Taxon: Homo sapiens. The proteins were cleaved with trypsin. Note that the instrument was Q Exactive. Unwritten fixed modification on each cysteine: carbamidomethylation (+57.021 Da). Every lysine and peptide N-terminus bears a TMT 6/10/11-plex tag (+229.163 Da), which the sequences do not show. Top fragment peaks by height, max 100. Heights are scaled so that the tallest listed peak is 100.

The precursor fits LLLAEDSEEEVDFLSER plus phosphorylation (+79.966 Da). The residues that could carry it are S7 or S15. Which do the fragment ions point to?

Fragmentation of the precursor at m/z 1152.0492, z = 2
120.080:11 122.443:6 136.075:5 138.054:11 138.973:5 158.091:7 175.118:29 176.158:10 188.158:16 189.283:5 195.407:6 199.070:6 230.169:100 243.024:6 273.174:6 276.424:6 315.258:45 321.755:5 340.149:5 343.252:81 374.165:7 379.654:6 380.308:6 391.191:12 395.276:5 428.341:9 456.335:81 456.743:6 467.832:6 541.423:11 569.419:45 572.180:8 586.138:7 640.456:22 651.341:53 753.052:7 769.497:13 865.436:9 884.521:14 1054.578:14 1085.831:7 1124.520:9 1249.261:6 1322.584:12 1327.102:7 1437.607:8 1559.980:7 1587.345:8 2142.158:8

Assigned site S7: LLLAEDS(ph)EEEVDFLSER. There is a fit between y3 at 391.191, y5 at 651.341 and y7 at 865.436 and S7, and none between y3 at 391.191, y5 at 651.341 and y7 at 865.436 and S15.

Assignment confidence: 0.99
Identified fragments: 175.118 y1 +R; 391.191 y3 +SE; 651.341 y5 +FL; 865.436 y7 +VD; 343.252 b1 +L; 456.335 b2 +L; 569.419 b3 +L; 640.456 b4 +A; 769.497 b5 +E; 884.521 b6 +D; 158.091 y1-NH3; 374.165 y3-NH3; 315.258 a1; 428.341 a2; 541.423 a3; 120.080 F immonium; 230.169 intact tag